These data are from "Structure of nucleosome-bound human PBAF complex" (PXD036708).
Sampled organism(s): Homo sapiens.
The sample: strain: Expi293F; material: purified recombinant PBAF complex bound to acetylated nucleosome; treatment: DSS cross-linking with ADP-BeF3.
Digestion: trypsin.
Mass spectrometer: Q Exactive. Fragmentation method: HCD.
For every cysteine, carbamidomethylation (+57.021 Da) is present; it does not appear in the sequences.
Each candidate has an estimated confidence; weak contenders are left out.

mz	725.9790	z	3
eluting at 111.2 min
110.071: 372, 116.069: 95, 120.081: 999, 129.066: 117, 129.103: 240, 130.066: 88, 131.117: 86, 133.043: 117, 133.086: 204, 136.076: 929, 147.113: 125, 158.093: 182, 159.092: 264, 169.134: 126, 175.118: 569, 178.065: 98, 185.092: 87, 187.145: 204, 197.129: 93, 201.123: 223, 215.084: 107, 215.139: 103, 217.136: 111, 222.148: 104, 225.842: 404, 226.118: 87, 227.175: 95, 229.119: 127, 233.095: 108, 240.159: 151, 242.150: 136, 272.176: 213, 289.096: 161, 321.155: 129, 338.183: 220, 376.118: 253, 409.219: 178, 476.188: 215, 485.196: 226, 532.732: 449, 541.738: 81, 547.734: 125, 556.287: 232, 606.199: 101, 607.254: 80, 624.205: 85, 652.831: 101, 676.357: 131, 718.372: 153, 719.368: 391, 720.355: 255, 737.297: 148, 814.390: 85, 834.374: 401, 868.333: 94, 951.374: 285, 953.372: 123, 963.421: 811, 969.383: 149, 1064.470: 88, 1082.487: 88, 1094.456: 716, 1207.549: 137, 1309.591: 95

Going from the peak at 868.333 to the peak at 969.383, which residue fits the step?
The observed gap, 101.050, agrees with the residue mass of threonine (T), 101.048.

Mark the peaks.
175.118 y(1) +R, 338.183 y(2) +Y, 409.219 y(3) +A, 556.287 y(4) +F, 834.374 y(6) +DY, 963.421 y(7) +E, 1094.456 y(8) +M, 547.734 y(8)^2+, 1207.549 y(9) +I, 289.096 b(2) +CQ, 624.205 b(5) +M(ox)TS, 737.297 b(6) +L, 868.333 b(7) +M, 969.383 b(8) +T, 158.093 y(1)-NH3, 321.155 y(2)-NH3, 606.199 b(5)-H2O, 951.374 b(8)-H2O, 1064.470 b(9)-H2O, 133.043 a(1), 187.145 int TI-CO, 197.129 int TI-H2O, 201.123 int SL, 215.084 int MT-H2O, 215.139 int TI, 233.095 int MT, 376.118 int MED, 120.081 immonium F, 136.076 immonium Y

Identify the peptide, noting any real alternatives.
1. CQM(ox)TSLMTIMEDYFAYR, probability 99%